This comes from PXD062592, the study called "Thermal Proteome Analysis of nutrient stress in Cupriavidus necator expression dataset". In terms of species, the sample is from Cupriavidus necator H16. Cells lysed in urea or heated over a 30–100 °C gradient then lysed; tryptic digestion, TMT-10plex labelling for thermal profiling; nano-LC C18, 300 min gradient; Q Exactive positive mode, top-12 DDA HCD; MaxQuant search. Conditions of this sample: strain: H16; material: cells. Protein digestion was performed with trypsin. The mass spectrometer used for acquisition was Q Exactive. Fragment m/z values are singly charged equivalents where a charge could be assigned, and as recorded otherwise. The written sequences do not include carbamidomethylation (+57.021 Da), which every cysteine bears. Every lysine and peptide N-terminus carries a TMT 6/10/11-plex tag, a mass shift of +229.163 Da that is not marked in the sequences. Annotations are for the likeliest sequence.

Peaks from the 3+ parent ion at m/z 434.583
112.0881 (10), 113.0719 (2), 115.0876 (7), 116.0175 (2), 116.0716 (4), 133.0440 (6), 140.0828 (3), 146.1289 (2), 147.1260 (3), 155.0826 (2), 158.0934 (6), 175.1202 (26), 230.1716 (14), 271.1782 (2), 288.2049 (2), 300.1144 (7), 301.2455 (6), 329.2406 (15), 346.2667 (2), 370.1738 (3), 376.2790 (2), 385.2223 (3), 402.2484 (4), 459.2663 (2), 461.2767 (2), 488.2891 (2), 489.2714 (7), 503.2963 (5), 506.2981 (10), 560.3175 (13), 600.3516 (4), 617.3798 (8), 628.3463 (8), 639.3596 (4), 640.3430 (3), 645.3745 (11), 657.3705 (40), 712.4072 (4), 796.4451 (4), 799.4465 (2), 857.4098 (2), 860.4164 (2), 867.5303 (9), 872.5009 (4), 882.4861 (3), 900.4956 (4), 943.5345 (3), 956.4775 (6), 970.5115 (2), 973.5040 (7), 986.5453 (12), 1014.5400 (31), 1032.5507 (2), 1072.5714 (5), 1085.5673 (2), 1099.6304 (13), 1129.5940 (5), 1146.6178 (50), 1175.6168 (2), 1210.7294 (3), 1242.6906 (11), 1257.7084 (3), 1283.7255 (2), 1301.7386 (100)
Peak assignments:
- y1, 175.1202
- y2, 288.2049
- y3, 402.2484
- y4, 503.2963
- y5, 560.3175
- y6, 657.3705
- y8, 973.5040
- b1, 329.2406
- b2, 489.2714
- b3, 645.3745
- b5, 799.4465
- b6, 900.4956
- b7, 1014.5400
- y1-NH3, 158.0934
- y2-NH3, 271.1782
- y3-NH3, 385.2223
- y6-H2O, 639.3596
- y6-NH3, 640.3430
- y7-NH3, 796.4451
- y8-NH3, 956.4775
- b3-NH3, 628.3463
- b6-H2O, 882.4861
- a1, 301.2455
- a2, 461.2767
- a3, 617.3798
- a6, 872.5009
- a7, 986.5453
- prec, 1301.7386
- int(PG), 155.0826
- int(PGTN), 370.1738
- immonium R-NH3, 112.0881
- immonium C(cam), 133.0440
- whole tag, 230.1716
Suggested sequence: VCRPGTNIR
How sure: confident, 99%
Mods: only the fixed ones; Elemental formula: C51[13C]4H97N18[15N]O15S; Matched intensity: 68%; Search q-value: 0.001; Protein: DRBM domain-containing protein (H16_A1154, Q0KCH6); Protein's organism: Cupriavidus necator; Order not shown by the fragments: none